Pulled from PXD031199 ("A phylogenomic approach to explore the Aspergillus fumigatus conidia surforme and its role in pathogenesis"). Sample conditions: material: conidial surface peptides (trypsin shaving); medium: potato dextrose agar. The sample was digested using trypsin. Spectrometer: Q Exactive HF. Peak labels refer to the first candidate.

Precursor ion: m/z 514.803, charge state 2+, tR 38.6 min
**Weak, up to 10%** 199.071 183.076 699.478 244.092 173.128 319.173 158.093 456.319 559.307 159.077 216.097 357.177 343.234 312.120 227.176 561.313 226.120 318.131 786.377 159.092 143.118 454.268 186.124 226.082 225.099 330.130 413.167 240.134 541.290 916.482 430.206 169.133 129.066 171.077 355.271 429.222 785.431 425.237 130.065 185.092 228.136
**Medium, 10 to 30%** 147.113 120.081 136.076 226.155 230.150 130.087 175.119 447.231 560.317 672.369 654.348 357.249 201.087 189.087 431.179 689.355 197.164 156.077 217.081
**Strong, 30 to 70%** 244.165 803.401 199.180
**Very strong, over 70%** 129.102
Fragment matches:
y1 +K	147.113
y2 +P	244.165
y3 +L	357.249
y6 +TKI	699.478
b2 +[Acetyl]-AS	201.087
b3 +E	330.130
b4 +T	431.179
b7 +KIL	785.431
y1-H2O	129.102
y1-NH3	130.087
y2-H2O	226.155
b2-H2O	183.076
b3-H2O	312.120
b4-H2O	413.167
b6-H2O	654.348
internal SET	318.131
internal TKI	343.234
internal KIL	355.271
internal TKIL	456.319
Possible peptides:
1. [Acetyl]-ASETKILPK (prob. 99%)
Chemical formula: C46H81N11O15; Intensity explained: 43%; Cleavages seen: 6 of 8; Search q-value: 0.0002; Order not fixed by the main ion series: A1-S2, K5-I6